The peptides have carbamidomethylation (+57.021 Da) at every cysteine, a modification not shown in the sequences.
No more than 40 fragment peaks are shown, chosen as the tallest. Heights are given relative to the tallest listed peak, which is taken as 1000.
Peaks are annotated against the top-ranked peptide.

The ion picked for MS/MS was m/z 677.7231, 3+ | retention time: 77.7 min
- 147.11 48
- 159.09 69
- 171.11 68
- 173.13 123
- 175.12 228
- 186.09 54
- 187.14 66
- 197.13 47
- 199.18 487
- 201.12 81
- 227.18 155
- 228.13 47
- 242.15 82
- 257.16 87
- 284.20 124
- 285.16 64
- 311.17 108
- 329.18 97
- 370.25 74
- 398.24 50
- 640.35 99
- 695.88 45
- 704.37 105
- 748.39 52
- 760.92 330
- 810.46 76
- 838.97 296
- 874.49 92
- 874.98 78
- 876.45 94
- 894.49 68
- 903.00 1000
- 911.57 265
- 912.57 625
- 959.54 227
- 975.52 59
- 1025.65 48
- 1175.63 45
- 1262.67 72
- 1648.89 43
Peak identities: 175.12 y1, 640.35 y11^2, 760.92 y13^2, 810.46 y14^2, 838.97 y15^2, 874.49 y16^2, 903.00 y17^2, 959.54 y18^2, 227.18 b2, 284.20 b3, 748.39 y6-NH3, 876.45 y7-NH3, 975.52 y8-NH3, 1175.63 y10-NH3, 1262.67 y11-NH3, 894.49 y17-NH3^2, 199.18 a2, 171.11 internal LG, 173.13 internal SL-CO, 186.09 internal QG, 201.12 internal SL, 228.13 internal VQ, 242.15 internal LQ, 285.16 internal VQG, 311.17 internal LQS-H2O, 329.18 internal LQS, 398.24 internal GVLQ
Candidates: {"ILGAGVLQSSLVQGMVFRR": 0.99}
Modified residues: none
Monoisotopic mass: 2030.1459 Da
Bond coverage: 8 of 18
Precursor neutral mass: 2030.147 Da

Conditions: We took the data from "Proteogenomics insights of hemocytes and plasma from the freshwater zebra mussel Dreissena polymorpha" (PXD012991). The sample derives from Dreissena polymorpha. The proteins had been digested by trypsin. Source instrument: Q Exactive.